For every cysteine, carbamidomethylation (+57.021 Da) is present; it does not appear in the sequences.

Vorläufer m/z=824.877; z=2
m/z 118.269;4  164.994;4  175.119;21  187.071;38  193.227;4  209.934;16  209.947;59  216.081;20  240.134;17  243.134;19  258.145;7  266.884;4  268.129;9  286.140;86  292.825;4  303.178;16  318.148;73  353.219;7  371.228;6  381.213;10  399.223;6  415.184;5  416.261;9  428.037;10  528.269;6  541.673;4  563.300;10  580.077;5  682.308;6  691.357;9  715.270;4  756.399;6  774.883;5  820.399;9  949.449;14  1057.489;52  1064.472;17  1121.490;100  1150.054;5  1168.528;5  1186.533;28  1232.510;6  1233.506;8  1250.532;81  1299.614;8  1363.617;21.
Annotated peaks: y1 +R 175.12, y2 +Q 303.18, y3 +I 416.26, y4 +M(ox) 563.30, y5 +Q 691.36, y6 +E 820.40, y7 +E 949.45, y8 +D 1064.47, y9 +G 1121.49, y10 +E 1250.53, y11 +I 1363.62, y11++ 682.31, b2 +EG 187.07, b3 +V 286.14, b4 +I 399.22, b5 +E 528.27, b11 1233.51, y6-CH4SO 756.40, y9-CH4SO 1057.49, y10-CH4SO 1186.53, y10-H2O 1232.51, y11-CH4SO 1299.61, b3-H2O 268.13, b4-H2O 381.21, a3 258.15, a4 371.23, int(IE) 243.13, int(IEGD) 415.18
Putative peptide: EGVIEGDEEQM(ox)IQR
Match confidence: high, 99%
Alternatives: -
Chemical formula: C66H109N19O28S; Intensity explained: 71%; Species: Synechocystis sp.; Observed mass: 1647.739 Da

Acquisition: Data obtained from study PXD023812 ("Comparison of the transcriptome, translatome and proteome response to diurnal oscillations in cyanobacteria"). Sample organism: Synechocystis sp. PCC 6803 substr. GT-I. Sample conditions: strain: PCC 6803 substrain GT-I; material: cells; medium: BG-11; setting: turbidostat photobioreactor, artificial day-night light regime, 7% CO2. Protease for the digest: trypsin. Setup: Q Exactive HF, HCD.